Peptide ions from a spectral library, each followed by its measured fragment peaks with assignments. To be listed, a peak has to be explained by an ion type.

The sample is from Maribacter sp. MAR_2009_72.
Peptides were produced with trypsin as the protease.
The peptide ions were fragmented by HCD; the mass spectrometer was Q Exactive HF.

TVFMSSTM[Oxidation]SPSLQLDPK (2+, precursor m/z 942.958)
130.086 5% y(1)-NH3
147.113 10% y(1)
173.129 35% a(2)
201.123 51% b(2)
226.155 13% y(2)-H2O
244.166 100% y(2)
251.122 17% internal-FM-CO
279.115 14% internal-FM
348.192 54% b(3)
357.175 6% internal-QLD
359.193 9% y(3)
366.150 9% internal-FMS
472.275 9% y(4)
548.251 6% b(5)-H2O
600.336 12% y(5)
654.347 41% internal-PSLQLD
897.507 43% y(8)
984.536 39% y(9)
1131.569 16% y(10)
1168.619 8% y(11)-CH4SO
1232.633 14% y(11)
1255.652 10% y(12)-CH4SO
1319.636 15% y(12)
1342.685 10% y(13)-CH4SO
1406.678 19% y(13)
1537.739 5% y(14)
Match probability: 0.99

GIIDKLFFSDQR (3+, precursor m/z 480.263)
101.071 4% imm(Q)
120.081 48% imm(F)
143.118 100% a(2)
171.113 18% b(2)
175.120 17% y(1)
244.129 12% internal-DK
261.158 5% internal-LF
286.150 5% y(2)-NH3
303.177 72% y(2)
357.214 12% internal-IDK
418.207 7% y(3)
470.297 15% internal-IIDK
505.237 19% y(4)
578.292 6% y(9)++
634.834 8% y(10)++
652.304 13% y(5)
799.371 30% y(6)
912.455 17% y(7)
Match probability: 0.99